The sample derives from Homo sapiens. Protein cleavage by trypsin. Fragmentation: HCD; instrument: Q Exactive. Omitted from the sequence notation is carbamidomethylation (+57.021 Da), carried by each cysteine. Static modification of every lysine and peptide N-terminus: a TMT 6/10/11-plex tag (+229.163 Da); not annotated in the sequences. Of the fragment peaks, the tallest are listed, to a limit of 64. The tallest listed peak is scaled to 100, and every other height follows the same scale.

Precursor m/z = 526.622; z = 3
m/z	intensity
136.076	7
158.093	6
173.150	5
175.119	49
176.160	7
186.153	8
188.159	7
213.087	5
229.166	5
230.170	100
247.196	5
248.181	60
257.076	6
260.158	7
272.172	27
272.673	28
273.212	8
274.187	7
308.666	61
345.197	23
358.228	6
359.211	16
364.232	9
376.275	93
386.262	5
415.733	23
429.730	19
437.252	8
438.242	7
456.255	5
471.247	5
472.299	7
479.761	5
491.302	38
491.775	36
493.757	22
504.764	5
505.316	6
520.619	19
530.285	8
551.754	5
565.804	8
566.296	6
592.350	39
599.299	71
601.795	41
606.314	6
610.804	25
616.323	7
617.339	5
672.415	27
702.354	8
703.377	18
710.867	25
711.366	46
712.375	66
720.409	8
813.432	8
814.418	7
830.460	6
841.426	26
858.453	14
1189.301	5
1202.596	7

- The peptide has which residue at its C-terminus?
  Lysine, written K.

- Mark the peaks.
  376.28 y1 | 491.30 y2 | 592.35 y3 | 720.41 y4 | 617.34 y8++ | 345.20 b1 | 616.32 b3 | 308.67 b3++ | 858.45 b5 | 429.73 b5++ | 493.76 b6++ | 601.80 b8++ | 703.38 y4-NH3 | 530.29 y7-H2O++ | 599.30 b3-NH3 | 841.43 b5-NH3 | 830.46 a5 | 520.62 p-H2O+++ | 230.17 cleaved tag

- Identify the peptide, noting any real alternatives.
  #1 DRDLEQTDK - 0.99

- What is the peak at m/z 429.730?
  Ion b5++ is the peak at m/z 429.730: the first 5 residues (DRDLE), charge 2+.

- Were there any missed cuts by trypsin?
  Yes: after R2 (1 in all).

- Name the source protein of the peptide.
  Microtubule-associated protein 1A (MAP1A, P78559), residues 1520 to 1528.

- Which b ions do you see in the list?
  b1, b3, b5, b6 and b8.